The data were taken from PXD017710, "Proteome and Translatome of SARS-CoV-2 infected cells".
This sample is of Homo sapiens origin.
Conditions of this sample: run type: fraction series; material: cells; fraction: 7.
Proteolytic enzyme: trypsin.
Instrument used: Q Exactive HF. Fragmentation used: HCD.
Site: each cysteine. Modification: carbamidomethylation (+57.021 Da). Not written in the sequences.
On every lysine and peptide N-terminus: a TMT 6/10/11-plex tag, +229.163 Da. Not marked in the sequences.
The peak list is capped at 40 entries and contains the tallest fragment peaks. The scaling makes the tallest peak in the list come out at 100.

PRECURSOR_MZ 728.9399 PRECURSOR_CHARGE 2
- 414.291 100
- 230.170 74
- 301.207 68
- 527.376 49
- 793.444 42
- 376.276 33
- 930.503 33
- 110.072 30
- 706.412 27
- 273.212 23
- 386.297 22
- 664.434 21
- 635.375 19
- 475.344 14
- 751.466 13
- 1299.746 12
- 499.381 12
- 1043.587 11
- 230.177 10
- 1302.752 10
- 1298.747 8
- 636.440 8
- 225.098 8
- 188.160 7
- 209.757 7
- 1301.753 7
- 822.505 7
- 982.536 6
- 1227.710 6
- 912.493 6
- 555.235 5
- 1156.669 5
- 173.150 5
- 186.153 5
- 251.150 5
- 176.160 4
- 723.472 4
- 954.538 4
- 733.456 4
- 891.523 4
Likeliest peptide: ALIHSACVK
Confidence: 0.99
Monoisotopic mass: 1455.8638 Da; Error: +1.0 ppm; Bond coverage: 8 of 8; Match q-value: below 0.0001; Source protein: Quinone oxidoreductase (CRYZ, Q08257); Location: 139-147; Organism: Homo sapiens
Peak annotations: 414.291 = b2+; 230.170 = intact tag; 301.207 = b1+; 527.376 = b3+; 793.444 = y5+; 376.276 = y1+; 930.503 = y6+; 110.072 = H immonium; 706.412 = y4+; 273.212 = a1+; 386.297 = a2+; 664.434 = b4+; 635.375 = y3+; 475.344 = y2+; 751.466 = b5+; 499.381 = a3+; 1043.587 = y7+; 636.440 = a4+; 225.098 = internal HS; 822.505 = b6+; 982.536 = b7+; 912.493 = y6-H2O+; 1156.669 = y8+; 251.150 = internal IH; 723.472 = a5+; 954.538 = a7+; 733.456 = b5-H2O+